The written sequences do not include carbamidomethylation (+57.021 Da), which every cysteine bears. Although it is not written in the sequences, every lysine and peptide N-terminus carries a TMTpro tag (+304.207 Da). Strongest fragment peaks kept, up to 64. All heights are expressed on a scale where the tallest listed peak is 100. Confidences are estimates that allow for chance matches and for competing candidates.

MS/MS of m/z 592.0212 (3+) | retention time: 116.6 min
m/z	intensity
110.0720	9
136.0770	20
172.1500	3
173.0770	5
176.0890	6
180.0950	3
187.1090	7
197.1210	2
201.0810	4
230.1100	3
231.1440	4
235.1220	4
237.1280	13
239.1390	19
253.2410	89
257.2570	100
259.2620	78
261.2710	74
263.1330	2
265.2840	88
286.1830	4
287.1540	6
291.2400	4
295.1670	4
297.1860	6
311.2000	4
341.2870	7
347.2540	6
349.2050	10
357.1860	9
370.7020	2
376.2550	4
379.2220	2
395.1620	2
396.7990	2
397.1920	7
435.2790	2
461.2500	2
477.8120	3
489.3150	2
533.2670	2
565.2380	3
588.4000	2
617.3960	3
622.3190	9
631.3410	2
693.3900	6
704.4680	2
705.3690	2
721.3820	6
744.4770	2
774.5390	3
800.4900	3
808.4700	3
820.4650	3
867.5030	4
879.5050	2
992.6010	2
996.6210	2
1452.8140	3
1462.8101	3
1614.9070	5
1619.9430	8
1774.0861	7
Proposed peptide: none found
Observed mass: 1773.042 Da

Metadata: Material from Cricetulus griseus was analysed. Proteins were subjected to digestion with trypsin. Acquired on timsTOF Pro.